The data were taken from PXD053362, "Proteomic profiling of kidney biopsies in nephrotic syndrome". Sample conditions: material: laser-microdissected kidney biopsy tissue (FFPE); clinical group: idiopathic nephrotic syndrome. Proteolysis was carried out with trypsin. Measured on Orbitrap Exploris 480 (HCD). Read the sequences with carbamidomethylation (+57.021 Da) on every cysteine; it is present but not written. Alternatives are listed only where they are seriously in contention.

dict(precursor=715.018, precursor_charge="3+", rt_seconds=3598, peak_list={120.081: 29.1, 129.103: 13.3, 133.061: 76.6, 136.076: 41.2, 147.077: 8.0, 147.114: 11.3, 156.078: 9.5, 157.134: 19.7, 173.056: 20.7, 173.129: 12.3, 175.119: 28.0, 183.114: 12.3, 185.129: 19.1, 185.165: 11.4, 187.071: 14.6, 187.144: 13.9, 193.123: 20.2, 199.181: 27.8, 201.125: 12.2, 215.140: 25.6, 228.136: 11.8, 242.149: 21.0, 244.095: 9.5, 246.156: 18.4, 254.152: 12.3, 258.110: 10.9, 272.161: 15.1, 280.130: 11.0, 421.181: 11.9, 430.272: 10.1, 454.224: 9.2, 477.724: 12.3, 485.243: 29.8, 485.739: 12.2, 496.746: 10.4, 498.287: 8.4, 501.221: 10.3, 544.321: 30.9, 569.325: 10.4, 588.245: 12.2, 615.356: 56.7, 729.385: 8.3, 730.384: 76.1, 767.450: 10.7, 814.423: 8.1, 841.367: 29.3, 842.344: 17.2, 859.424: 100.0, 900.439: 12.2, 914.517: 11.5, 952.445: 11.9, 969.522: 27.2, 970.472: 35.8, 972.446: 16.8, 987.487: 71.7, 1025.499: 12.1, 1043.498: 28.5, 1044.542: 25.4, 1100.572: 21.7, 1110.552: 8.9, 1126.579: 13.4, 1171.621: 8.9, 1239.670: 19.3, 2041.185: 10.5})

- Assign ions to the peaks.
  y1 +R	175.119
y2 +A	246.156
y5 +NAL	544.321
y6 +A	615.356
y7 +N(deam)	730.384
y8 +E	859.424
y9 +Q	987.487
y10 +I	1100.572
b2 +IA	185.129
b5 +DQC	588.245
b9	972.446
y9-H2O²⁺	485.243
y9-NH3²⁺	485.739
b8-NH3	842.344
a2	157.134
a3	272.161
internal-SL-CO	173.129
internal-SL-H2O	183.114
internal-AD	187.071
internal-SL	201.125
internal-IQ	242.149
internal-DQ	244.095
internal-QE	258.110

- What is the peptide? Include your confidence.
  IADQCPSSLAIQEN(deam)ANALAR
Assignment confidence: 0.99

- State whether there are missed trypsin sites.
  No site was missed.